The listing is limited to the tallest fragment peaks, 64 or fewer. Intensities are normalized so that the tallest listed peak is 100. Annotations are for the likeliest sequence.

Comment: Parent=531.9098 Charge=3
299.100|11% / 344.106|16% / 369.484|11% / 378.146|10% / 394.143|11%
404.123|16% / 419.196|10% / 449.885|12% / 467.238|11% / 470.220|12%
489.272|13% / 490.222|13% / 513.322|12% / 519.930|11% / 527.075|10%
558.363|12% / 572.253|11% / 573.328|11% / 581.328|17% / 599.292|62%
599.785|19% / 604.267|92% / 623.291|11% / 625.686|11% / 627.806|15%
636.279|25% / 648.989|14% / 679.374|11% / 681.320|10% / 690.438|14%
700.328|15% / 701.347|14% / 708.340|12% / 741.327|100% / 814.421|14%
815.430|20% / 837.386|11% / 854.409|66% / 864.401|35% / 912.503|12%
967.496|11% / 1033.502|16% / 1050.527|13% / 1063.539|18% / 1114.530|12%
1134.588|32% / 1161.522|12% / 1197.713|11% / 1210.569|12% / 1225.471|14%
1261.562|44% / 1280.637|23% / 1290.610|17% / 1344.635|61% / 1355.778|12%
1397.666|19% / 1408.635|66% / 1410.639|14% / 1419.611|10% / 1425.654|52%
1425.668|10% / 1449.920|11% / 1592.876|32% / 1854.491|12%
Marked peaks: y7-NH3++ 419.196, y5 604.267, y6 741.327, y7-NH3 837.386, y7 854.409, y8 967.496, y9-CH4SO 1050.527, y9 1114.530, y10 1261.562, y11-CH4SO 1344.635, y11 1408.635, b12 1419.611
ID: NAFM(+15.99)M(+15.99)LIHADQDR (prob. 0.99)
Modified residues: oxidation on M4 and oxidation on M5
Calculated mass: 1592.7075 Da
Precursor error: +0.0 ppm
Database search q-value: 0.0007
Protein match: Coatomer subunit beta (Copb1, Q9JIF7)
Species: Mus musculus
Precursor neutral mass: 1592.708 Da
Order not shown by the fragments: N1-A2, A9-D12

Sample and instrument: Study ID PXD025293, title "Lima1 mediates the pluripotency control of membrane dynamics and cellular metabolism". Source species: Mus musculus. Experimental condition: treatment: proximity-dependent biotinylation of Lima1 interactors; extract: anti-biotin antibody enrichment of biotinylated peptides. The proteins were cleaved with trypsin. Recorded on timsTOF Pro. The peak lists were processed by MaxQuant, which moves fragments of known charge to their 1+ m/z.